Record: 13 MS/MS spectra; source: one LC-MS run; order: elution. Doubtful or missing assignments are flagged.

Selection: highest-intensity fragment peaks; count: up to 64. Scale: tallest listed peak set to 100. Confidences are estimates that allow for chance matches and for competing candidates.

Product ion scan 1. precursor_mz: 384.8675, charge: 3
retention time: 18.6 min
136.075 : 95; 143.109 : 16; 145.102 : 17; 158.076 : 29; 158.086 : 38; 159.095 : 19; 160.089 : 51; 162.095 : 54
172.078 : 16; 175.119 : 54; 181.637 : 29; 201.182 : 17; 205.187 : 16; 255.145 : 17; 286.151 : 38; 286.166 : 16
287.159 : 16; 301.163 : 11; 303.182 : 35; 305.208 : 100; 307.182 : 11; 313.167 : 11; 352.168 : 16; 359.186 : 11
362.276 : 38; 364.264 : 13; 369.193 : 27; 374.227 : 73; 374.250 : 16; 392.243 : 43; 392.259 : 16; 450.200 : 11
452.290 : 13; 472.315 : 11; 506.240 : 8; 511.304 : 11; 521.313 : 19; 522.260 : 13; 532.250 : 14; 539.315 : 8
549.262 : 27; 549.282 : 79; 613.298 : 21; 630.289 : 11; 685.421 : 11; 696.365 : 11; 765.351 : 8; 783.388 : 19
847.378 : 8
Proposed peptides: not identified

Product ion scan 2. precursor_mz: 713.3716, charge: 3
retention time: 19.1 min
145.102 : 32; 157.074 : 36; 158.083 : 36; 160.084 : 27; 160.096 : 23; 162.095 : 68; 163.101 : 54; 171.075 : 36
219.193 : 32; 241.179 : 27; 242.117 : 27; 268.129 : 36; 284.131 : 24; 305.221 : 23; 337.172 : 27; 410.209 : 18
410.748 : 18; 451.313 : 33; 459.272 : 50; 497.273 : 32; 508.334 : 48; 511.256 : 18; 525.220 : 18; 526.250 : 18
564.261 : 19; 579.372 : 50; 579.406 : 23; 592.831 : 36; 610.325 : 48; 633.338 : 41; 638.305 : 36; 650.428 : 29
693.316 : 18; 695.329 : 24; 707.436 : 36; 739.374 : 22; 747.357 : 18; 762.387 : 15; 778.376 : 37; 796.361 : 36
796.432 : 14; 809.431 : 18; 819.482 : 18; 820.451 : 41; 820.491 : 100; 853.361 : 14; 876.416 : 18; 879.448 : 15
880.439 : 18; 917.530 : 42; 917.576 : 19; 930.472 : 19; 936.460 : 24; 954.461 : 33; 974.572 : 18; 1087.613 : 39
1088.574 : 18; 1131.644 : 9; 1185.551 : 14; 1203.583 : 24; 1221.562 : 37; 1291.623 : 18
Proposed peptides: no confident match

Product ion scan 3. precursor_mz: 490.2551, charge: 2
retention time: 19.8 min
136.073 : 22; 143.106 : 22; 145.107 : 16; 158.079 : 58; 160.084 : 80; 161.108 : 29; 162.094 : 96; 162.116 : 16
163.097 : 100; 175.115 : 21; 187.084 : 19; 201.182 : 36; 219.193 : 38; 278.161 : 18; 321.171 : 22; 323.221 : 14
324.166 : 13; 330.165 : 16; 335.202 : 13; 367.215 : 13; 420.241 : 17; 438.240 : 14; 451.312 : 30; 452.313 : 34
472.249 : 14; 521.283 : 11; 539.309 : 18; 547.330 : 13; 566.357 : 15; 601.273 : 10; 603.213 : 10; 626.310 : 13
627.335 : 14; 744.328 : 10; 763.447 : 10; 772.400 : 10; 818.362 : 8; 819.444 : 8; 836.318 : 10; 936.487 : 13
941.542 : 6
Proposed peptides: no reliable match

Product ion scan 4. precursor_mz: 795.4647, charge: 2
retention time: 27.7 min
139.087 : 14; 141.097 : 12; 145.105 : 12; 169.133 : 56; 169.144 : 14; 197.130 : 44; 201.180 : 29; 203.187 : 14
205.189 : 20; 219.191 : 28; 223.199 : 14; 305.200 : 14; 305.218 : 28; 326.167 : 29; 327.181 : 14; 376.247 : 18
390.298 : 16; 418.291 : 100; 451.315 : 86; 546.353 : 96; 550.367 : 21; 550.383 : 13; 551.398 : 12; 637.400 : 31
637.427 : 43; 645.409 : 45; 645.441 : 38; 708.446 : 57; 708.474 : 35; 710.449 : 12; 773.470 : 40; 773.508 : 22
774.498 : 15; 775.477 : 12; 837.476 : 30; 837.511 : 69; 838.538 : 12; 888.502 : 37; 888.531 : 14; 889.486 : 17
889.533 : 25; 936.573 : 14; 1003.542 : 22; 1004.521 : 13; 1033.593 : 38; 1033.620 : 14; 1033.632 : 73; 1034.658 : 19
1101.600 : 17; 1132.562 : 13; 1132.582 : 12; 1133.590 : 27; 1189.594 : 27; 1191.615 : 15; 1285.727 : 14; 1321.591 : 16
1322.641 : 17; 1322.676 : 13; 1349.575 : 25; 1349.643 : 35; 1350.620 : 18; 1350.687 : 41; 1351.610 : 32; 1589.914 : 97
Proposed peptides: unassigned

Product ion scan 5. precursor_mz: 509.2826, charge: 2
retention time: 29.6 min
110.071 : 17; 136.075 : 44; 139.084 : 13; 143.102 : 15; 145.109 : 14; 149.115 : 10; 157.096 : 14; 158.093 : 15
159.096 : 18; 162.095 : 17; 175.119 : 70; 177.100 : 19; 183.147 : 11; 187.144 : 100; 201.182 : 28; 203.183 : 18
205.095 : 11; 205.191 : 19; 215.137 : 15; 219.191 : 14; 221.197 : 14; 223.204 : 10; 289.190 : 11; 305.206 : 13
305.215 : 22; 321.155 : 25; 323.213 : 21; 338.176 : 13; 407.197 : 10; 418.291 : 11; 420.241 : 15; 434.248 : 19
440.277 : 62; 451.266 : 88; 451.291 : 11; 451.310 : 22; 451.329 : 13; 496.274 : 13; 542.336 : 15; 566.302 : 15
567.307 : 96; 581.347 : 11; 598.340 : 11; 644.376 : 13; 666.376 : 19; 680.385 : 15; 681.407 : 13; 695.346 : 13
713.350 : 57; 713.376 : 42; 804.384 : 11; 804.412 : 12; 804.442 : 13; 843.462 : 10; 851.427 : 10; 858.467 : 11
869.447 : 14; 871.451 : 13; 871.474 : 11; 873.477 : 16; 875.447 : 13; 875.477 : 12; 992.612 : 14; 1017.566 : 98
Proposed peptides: no peptide assigned

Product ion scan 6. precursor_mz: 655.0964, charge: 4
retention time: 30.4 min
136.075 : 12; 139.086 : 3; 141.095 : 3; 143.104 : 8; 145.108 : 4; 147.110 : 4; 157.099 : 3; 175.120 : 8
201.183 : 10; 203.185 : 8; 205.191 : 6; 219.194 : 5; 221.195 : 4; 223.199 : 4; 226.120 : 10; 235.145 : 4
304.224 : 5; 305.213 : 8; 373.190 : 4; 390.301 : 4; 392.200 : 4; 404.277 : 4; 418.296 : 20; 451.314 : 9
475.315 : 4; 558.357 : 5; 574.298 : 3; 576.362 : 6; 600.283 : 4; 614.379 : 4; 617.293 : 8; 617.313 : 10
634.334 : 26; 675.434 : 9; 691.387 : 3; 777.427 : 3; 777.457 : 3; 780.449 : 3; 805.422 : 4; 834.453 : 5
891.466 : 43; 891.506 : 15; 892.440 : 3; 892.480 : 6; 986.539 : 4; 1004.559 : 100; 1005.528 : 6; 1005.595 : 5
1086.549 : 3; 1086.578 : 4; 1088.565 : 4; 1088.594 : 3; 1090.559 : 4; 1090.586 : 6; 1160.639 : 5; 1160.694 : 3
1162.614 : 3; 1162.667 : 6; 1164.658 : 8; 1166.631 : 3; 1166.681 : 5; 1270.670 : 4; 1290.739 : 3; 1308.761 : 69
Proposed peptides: not identified

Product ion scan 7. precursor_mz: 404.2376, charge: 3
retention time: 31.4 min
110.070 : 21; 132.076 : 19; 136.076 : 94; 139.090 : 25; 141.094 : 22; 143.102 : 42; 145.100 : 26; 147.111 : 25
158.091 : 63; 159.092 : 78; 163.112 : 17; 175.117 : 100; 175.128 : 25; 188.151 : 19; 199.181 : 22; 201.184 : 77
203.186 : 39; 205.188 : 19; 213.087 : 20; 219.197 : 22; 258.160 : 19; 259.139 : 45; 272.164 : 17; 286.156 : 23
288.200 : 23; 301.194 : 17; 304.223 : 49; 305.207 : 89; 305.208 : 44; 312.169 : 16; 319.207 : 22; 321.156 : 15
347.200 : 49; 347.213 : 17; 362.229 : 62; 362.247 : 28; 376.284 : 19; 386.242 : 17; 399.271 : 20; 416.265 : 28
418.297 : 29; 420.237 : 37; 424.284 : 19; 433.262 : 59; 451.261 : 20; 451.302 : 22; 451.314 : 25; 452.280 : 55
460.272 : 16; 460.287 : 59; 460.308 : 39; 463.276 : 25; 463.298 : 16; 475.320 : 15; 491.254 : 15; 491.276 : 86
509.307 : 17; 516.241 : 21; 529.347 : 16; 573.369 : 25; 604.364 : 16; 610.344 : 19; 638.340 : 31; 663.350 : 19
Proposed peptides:
1. (itraq8)-GEFILATR (0.65)
2. (itraq8)-DAFLTLAR (0.15)
Fragment matches (first sequence): 158.091: y1-NH3 | 175.117: y1 | 259.139: y2-NH3 | 305.208: tag ion | 347.200: y3 | 362.229: b1 | 460.287: y4 | 463.276: a2 | 491.276: b2 | 573.369: y5 | 610.344: a3 | 638.340: b3

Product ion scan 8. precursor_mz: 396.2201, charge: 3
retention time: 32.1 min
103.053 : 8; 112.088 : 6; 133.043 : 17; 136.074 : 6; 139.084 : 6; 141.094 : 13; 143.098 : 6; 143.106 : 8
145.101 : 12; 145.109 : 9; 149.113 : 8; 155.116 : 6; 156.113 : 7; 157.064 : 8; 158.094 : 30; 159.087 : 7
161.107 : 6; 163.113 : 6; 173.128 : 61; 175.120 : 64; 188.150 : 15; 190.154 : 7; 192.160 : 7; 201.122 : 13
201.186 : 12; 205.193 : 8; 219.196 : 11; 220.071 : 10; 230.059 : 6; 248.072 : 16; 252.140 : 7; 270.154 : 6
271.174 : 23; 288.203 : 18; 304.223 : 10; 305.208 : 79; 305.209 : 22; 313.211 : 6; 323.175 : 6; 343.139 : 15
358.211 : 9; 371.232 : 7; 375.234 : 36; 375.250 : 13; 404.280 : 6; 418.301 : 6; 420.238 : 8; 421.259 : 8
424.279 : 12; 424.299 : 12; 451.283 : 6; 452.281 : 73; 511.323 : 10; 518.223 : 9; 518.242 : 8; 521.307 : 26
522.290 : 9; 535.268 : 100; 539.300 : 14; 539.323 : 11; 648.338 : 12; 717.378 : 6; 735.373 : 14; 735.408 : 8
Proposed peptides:
1. (itraq8)-FSLC(cam)SIR (0.95)
Molecular formula: C45[13C]7H87N14[15N]O14S
Share of listed intensity explained: 56%
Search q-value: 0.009
Protein's organism: Felis catus
Fragment matches: 112.088: imm(R-NH3) | 133.043: imm(C(cam)) | 158.094: y1-NH3 | 173.128: internal SL-CO | 175.120: y1 | 201.122: internal SL | 230.059: internal C(cam)S-H2O | 248.072: internal C(cam)S | 271.174: y2-NH3 | 288.203: y2 | 358.211: y3-NH3 | 375.234: y3 | 424.279: a1 | 452.281: b1 | 511.323: a2 | 518.242: y4-NH3 | 521.307: b2-H2O | 535.268: y4 | 539.323: b2 | 648.338: y5 | 717.378: y6-H2O | 735.373: y6

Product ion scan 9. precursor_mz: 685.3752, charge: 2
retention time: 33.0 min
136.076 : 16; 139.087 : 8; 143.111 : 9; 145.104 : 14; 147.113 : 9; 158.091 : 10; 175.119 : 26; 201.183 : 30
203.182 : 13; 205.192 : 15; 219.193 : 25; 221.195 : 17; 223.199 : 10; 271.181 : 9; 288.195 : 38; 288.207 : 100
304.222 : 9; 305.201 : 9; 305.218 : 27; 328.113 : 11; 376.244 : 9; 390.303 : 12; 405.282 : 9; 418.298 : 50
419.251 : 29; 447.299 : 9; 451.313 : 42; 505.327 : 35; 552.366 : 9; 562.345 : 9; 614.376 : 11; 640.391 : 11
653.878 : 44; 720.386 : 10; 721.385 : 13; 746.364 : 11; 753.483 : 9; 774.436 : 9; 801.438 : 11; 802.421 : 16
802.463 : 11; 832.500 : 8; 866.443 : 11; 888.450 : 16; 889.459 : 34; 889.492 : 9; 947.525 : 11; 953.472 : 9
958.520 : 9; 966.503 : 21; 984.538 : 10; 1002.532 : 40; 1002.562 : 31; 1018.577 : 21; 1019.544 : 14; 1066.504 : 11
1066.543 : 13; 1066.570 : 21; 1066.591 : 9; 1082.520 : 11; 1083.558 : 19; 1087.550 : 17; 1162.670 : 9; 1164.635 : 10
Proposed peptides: not identified

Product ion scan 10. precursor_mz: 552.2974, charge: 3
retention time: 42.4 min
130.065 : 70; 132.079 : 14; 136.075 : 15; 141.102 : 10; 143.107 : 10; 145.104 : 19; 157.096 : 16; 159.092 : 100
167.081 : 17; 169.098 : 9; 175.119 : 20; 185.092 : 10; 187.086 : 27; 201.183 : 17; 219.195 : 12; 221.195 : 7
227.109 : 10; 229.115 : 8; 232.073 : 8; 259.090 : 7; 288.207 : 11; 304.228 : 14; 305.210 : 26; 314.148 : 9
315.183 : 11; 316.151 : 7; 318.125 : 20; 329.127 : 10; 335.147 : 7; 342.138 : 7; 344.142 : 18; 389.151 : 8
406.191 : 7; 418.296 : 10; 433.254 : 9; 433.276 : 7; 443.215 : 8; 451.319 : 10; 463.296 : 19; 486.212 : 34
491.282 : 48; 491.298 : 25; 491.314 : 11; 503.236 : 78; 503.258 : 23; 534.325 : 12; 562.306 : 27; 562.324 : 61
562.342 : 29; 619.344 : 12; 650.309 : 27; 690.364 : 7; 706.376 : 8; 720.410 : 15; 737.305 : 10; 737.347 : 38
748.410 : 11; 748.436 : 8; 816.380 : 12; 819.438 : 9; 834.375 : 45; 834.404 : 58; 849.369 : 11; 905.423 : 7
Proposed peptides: no reliable match

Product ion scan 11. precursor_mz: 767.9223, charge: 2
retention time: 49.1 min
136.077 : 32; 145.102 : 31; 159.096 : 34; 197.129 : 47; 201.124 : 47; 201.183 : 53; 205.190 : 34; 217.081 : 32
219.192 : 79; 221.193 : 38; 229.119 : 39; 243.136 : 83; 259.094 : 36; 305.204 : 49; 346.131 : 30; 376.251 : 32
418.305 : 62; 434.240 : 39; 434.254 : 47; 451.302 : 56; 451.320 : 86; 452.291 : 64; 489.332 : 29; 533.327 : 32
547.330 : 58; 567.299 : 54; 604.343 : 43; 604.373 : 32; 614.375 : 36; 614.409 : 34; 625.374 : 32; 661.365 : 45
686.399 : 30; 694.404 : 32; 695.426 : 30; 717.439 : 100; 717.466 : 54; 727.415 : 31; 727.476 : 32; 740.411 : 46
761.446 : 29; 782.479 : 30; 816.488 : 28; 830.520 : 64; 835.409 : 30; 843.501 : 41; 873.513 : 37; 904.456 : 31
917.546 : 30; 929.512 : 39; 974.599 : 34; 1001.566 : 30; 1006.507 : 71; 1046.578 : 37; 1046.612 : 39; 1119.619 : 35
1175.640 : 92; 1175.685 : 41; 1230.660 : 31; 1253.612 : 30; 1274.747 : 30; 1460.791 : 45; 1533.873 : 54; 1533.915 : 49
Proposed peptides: none found

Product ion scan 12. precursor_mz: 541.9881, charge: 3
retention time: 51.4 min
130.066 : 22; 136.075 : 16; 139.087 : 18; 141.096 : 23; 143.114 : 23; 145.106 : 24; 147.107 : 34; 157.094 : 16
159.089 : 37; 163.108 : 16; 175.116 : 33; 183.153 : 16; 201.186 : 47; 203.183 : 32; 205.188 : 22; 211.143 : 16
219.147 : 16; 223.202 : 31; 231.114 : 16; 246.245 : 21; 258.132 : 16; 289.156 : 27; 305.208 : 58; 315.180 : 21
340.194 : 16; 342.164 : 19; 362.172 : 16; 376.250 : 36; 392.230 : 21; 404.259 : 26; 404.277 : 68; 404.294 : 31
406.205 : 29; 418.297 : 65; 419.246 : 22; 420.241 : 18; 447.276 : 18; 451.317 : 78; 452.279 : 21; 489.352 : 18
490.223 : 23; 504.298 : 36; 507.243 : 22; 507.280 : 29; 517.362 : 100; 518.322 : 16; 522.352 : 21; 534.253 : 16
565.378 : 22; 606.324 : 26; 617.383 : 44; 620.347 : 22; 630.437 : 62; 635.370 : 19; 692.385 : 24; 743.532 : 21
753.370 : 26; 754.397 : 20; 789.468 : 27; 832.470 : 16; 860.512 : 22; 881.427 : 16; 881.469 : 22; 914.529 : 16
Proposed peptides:
1. (itraq8)-VLLLQFVTGSSR (0.80)
Fragment matches: 175.116: y1 | 305.208: tag ion | 404.277: b1 | 406.205: y4 | 490.223: y5-NH3 | 507.243: y5 | 517.362: b2 | 606.324: y6 | 630.437: b3 | 743.532: b4 | 753.370: y7 | 881.427: y8

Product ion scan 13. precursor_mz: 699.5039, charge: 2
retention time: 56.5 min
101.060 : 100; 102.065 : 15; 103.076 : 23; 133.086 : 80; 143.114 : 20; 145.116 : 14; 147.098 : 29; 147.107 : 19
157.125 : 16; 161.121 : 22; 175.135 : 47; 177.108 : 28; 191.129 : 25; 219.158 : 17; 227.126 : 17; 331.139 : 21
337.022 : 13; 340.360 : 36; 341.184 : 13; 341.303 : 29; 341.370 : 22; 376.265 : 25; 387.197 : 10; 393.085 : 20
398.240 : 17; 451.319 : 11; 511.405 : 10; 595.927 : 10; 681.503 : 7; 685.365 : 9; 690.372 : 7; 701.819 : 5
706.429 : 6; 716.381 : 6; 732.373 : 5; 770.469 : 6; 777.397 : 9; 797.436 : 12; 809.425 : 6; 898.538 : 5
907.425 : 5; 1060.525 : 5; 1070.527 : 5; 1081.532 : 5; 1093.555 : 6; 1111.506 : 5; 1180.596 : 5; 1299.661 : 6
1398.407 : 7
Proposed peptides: unassigned

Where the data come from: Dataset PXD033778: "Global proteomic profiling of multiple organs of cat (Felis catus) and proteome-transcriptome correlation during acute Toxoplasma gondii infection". The origin of the sample is Felis catus. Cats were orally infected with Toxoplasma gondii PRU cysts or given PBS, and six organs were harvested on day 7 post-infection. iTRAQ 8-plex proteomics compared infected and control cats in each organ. Sample details: time: 7 days post-infection. Proteolytic enzyme: trypsin. The peptides were measured on TripleTOF 5600.